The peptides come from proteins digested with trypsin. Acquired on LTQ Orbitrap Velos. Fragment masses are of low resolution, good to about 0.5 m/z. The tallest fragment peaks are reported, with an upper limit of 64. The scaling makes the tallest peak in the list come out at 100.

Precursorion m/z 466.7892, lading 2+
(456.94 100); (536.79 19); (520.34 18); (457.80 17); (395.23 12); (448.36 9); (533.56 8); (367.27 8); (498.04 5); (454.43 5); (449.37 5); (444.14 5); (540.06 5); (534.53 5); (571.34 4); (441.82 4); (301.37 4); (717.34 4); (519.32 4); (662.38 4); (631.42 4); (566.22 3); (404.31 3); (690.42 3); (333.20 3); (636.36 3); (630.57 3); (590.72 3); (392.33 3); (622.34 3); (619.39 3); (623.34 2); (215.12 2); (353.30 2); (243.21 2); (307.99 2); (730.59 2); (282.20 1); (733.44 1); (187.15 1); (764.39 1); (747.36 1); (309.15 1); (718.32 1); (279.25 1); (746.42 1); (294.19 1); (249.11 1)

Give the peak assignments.
a2 at 215.12, y3 at 392.33, b4-H2O at 395.23, y4 at 520.34, y5 at 619.39, b6-H2O at 636.36, y6 at 690.42

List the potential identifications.
ELAVQIQK[Label:2H(4)]
Probability correct: 99%
Not ruled out: none